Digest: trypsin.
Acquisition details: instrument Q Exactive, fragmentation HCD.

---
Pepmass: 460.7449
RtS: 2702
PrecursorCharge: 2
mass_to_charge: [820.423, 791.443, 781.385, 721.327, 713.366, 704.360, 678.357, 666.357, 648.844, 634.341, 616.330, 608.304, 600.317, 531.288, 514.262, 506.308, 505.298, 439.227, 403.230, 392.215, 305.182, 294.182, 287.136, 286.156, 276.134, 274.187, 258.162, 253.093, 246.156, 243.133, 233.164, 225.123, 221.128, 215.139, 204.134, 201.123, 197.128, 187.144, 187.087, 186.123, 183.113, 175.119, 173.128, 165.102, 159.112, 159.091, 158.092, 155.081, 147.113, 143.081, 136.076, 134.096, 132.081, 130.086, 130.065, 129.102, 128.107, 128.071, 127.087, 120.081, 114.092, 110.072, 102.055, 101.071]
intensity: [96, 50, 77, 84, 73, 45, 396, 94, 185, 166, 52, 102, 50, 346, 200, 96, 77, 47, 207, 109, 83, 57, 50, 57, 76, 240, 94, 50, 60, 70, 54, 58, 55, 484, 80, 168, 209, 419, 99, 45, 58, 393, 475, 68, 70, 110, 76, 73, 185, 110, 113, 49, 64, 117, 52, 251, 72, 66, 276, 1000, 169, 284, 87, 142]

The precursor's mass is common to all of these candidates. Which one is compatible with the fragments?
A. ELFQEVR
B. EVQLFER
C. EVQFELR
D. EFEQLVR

Candidate A: ELFQEVR.

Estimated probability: 99%
Labelled peaks: 101.071 imm Q; 102.055 a1; 120.081 imm F; 158.092 y1-NH3; 175.119 y1; 215.139 a2; 225.123 b2-H2O; 243.133 b2; 274.187 y2; 403.230 y3; 514.262 y4-NH3; 531.288 y4; 678.357 y5; 791.443 y6